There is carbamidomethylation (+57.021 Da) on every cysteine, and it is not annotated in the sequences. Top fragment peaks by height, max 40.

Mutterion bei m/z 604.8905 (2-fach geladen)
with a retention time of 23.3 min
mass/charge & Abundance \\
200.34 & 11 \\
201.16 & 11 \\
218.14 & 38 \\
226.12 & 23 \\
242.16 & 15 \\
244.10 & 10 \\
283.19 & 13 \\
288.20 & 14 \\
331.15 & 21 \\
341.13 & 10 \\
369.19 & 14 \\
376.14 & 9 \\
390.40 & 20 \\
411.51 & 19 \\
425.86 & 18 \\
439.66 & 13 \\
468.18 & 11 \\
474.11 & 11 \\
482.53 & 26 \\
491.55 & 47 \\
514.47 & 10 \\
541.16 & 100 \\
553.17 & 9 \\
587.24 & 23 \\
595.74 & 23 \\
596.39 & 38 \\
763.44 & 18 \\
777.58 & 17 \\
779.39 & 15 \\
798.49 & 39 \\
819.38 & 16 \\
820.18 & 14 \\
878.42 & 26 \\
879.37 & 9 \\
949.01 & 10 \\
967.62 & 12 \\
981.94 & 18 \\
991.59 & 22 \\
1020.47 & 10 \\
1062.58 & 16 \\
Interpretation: KGPKPTVAVLAK [very strong]
Modifications: none; Chemical formula: C56H101N15O14; Theoretical neutral mass: 1207.7652 Da; Mass error: +1.0 ppm; Cleavages seen: 7 of 11; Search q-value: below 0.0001; Protein's organism: Bacillus subtilis
Peak identities: y2 = 218.14 | y3 = 331.15 | y8 = 798.49 | y11^2 = 541.16 | b3 = 283.19 | b8 = 779.39 | b9 = 878.42 | b10 = 991.59 | b11 = 1062.58 | y2-17 = 201.16 | precursor-18^2 = 595.74 | b9+i = 879.37

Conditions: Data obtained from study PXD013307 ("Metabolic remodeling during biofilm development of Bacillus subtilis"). Derived from Bacillus subtilis subsp. subtilis NCIB 3610 = ATCC 6051 = DSM 10. Experimental condition: strain: NCIB 3610; material: pellicle biofilm cells; time: 28 h. Proteolytic enzyme: trypsin. Spectra were acquired by HCD fragmentation. Fragment tolerance: 0.5 m/z.